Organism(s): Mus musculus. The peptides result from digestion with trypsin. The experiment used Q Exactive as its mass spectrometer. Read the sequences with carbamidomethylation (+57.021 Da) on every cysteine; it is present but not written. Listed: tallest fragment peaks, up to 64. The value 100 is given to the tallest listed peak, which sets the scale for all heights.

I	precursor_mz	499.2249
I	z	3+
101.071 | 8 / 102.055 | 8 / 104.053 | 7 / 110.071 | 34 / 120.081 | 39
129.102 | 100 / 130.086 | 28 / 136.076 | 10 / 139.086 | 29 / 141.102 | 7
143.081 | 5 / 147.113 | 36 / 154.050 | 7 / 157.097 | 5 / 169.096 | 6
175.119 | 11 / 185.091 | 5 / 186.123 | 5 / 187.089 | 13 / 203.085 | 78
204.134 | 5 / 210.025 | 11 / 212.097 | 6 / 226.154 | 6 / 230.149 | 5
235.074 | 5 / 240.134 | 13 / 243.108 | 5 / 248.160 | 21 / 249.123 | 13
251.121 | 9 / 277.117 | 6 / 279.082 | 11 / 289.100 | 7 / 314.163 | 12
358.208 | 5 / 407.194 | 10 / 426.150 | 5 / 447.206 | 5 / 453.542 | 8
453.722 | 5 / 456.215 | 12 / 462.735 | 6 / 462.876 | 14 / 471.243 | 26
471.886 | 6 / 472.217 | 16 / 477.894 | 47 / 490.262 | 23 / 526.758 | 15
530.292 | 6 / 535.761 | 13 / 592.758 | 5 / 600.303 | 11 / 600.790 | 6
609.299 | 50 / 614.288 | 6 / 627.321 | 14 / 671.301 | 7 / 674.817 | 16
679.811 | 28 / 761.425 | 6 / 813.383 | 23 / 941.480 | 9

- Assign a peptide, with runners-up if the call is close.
  M(ox)MFEKGEHNQTK
Confidence: 95%
Lower-ranked matches: MM(ox)FEKGEHNQTK (confidence 5%)
Too few site-determining ions to place the modification firmly.

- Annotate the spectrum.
  147.113 → y1
248.160 → y2
490.262 → y4
627.321 → y5
314.163 → y5++
813.383 → y7
407.194 → y7++
941.480 → y8
471.243 → y8++
535.761 → y9++
609.299 → y10++
674.817 → y11++
279.082 → b2
426.150 → b3
129.102 → y1-H2O
130.086 → y1-NH3
230.149 → y2-H2O
358.208 → y3-H2O
462.735 → y8-NH3++
526.758 → y9-H2O++
600.790 → y10-NH3++
477.894 → p-CH4SO+++
186.123 → int(KG)
243.108 → int(NQ)
249.123 → int(FE-CO)
277.117 → int(FE)
101.071 → immonium Q
102.055 → immonium E
104.053 → immonium M
110.071 → immonium H
120.081 → immonium F

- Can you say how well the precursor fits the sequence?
  The theoretical m/z is 499.2271, which gives an error of -4.4 ppm.

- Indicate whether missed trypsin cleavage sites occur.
  1 altogether: after K5.

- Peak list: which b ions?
  b2 and b3.

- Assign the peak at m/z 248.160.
  m/z 248.160 is labelled y2, which refers to the last 2 residues (TK), charge 1+.